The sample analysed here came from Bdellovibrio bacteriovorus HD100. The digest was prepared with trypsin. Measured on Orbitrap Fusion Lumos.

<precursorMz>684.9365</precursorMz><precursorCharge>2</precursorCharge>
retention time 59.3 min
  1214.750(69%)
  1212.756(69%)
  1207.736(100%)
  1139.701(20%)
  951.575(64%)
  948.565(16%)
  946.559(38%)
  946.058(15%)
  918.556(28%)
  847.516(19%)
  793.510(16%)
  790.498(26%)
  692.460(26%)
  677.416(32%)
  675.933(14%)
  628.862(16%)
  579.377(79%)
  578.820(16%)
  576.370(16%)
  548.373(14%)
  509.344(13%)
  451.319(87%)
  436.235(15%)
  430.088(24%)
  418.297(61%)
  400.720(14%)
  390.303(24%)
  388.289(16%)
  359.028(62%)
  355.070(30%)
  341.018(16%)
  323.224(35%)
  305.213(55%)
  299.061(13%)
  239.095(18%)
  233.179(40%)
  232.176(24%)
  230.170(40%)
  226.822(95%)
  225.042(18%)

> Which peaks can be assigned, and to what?
451.319 [y1]; 579.377 [y3]; 951.575 [y7]; 418.297 [b1]; 305.213 [whole tag]; 677.416 [b4]; 918.556 [b7]; 790.498 [b5]; 692.460 [y4]; 390.303 [a1]; 847.516 [b6]; 793.510 [y5]; 576.370 [b3]; 675.933 [parent-H2O++]; 548.373 [a3]

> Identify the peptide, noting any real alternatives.
1) [TMTpro]-IGTTLGAK[TMTpro], probability 0.99

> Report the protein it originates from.
Lipoprotein (Bd3142, Q6MIL3), residues 153 to 160.

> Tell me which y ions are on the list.
y1, y3, y4, y5 and y7.

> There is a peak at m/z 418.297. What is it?
At m/z 418.297 the ion is b1, which denotes the first residue (I), charge 1+.

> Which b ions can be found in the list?
b1, b3, b4, b5, b6 and b7.